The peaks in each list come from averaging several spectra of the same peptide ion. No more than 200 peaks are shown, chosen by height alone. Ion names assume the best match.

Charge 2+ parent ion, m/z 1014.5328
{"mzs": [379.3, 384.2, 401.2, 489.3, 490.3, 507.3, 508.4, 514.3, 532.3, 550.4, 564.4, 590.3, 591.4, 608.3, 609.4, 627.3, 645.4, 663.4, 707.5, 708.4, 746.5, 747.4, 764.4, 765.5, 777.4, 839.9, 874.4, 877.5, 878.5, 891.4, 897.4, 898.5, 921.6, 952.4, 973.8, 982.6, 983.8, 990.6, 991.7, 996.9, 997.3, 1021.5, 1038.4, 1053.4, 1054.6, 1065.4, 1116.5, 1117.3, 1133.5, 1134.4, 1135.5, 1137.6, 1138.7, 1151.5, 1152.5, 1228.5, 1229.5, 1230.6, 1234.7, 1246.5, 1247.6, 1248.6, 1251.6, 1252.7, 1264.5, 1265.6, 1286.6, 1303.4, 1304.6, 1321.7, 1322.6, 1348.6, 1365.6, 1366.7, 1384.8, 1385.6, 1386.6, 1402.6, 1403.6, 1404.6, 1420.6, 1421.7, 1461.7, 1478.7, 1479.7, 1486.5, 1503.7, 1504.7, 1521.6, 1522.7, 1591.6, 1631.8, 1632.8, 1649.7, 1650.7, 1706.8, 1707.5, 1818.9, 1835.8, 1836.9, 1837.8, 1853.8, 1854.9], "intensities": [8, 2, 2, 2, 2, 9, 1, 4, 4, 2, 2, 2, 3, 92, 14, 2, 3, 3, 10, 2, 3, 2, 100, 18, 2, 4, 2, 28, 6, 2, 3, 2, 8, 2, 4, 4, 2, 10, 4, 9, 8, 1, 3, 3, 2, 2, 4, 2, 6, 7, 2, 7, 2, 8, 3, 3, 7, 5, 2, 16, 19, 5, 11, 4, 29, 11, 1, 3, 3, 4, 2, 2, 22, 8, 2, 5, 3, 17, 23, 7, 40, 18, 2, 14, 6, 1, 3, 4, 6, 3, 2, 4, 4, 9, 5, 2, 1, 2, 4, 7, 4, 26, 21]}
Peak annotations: y3 379.3; y4 507.3; y5 608.3; y6 707.5; y7 764.4; y8 877.5; y9 990.6; y10 1137.6; y11 1251.6; y12 1365.6; y13 1478.7; y15++ 839.9; y16++ 921.6; b6 663.4; b8 891.4; b9 1038.4; b10 1151.5; b11 1264.5; b12 1321.7; b13 1420.6; b14 1521.6; b15 1649.7; b16 1706.8; b17 1853.8; y12-NH3 1348.6; y13-NH3 1461.7; b5-H2O 532.3; b6-H2O 645.4; b8-NH3 874.4; b10-H2O 1133.5; b10-NH3 1134.4; b11-H2O 1246.5; b11-NH3 1247.6; b12-NH3 1304.6; b13-H2O 1402.6; b13-NH3 1403.6; b14-H2O 1503.7; b14-NH3 1504.7; b15-H2O 1631.8; b17-H2O 1835.8; b17-NH3 1836.9; y4 isotope 508.4; y5 isotope 609.4; y6 isotope 708.4; y7 isotope 765.5; y8 isotope 878.5; y9 isotope 991.7; b10-NH3 isotope 1135.5; y10 isotope 1138.7; b10 isotope 1152.5; b11-NH3 isotope 1248.6; y11 isotope 1252.7; b11 isotope 1265.6; b12 isotope 1322.6; y12 isotope 1366.7; b13-NH3 isotope 1404.6; b13 isotope 1421.7; y13 isotope 1479.7; b14 isotope 1522.7; b15 isotope 1650.7; b17-NH3 isotope 1837.8; b17 isotope 1854.9
Interpretation: SVYSIINNM(+15.99)IIGVTQGFR
Certainty: 0.99
Modifications: oxidation on M9
Elemental formula: C90H146N24O27S
Explained intensity: 86%
Bonds covered: 15 of 17
Organism: Schizosaccharomyces pombe
Residues the ladder does not order: S1-V2, S4-I5

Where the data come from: Organism(s): Schizosaccharomyces pombe. Fragmentation method: CID. Fragment tolerance: 0.5 m/z.